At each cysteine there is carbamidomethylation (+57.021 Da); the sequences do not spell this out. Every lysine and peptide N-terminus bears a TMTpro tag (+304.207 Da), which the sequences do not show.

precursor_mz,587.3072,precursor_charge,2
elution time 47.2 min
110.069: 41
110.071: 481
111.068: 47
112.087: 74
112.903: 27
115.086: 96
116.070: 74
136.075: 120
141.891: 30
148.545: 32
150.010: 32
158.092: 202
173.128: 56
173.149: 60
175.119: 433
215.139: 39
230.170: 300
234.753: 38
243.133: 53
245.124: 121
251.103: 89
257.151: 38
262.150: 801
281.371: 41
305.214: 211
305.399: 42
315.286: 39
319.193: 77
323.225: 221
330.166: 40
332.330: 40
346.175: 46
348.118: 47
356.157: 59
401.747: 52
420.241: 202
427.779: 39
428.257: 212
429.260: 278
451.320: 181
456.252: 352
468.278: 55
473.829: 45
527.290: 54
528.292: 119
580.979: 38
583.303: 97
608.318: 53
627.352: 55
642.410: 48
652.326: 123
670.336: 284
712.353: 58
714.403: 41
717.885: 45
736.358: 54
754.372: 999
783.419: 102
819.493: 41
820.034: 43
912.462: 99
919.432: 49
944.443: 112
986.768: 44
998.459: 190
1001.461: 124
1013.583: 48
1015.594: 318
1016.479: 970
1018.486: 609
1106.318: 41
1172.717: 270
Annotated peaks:
y1 175.119
y2 262.150
y6 754.372
b1 420.241
b2 583.303
b3 670.336
b4 783.419
b5 912.462
y1-NH3 158.092
y2-NH3 245.124
y6-H2O 736.358
b3-H2O 652.326
int. SLE 330.166
Imm-R-NH3 112.087
Imm-Y 136.075
tag ion 305.214
Possible sequences: {"DYSLESR": "almost certain, 99%"}
Mods: only the fixed ones
Elemental formula: C44[13C]7H81N11[15N]2O18
Monoisotopic mass: 1172.5998 Da
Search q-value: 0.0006
Protein: Tetratricopeptide repeat protein 39B (Ttc39b, Q8BYY4)
Species: Mus musculus
Measured neutral mass: 1172.600 Da

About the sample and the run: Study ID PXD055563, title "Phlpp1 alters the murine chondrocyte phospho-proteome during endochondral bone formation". Organism(s): Mus musculus. Digestion of the proteins employed trypsin. Acquisition instrument: Orbitrap Fusion Lumos.